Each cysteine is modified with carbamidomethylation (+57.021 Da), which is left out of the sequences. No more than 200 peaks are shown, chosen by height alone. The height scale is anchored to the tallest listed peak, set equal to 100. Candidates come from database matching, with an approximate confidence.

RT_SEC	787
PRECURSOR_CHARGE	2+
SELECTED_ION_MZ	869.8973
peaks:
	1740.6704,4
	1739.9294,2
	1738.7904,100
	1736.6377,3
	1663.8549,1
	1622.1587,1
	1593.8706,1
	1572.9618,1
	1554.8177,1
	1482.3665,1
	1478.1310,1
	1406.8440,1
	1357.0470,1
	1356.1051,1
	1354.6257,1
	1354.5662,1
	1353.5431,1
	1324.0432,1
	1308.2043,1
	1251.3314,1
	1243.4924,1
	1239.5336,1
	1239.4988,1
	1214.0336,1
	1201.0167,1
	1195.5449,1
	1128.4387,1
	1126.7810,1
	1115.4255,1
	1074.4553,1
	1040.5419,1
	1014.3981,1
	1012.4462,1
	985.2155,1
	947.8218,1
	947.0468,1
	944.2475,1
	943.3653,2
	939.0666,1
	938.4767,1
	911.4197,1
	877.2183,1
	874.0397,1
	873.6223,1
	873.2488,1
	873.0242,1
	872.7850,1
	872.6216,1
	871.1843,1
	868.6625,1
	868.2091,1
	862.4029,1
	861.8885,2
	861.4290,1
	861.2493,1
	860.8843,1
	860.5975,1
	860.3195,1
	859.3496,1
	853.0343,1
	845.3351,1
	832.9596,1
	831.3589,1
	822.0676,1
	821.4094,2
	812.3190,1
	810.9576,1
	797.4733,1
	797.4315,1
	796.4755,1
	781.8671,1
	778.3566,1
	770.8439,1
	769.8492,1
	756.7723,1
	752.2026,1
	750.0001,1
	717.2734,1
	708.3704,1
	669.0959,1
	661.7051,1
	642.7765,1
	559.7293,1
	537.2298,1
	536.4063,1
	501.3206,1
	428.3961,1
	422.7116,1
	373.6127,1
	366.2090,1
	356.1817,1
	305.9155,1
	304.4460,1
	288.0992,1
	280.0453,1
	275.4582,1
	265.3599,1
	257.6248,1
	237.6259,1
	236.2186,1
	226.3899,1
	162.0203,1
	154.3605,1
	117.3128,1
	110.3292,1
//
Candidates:
1. LSGKPQNAPEGY(+79.97)QNR: 60%
Precursor neutral mass: 1737.780 Da
Assignments: y5 (717.27) | y7 (943.37) | y8 (1014.40) | y9 (1128.44) | y11 (1353.54) | y13++ (769.85) | y10-NH3 (1239.50) | b7-NH3 (708.37) | p-H2O++ (860.88) | p (1738.79)

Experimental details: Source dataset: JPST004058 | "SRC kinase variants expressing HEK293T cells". This one is from Homo sapiens. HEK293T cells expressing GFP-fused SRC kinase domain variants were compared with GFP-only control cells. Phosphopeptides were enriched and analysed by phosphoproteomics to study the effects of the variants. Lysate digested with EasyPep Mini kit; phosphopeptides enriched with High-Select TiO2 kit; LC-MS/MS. Sample details: strain: HEK293T; material: cell lysate; extract: TiO2 phosphopeptide enrichment. Digested with trypsin.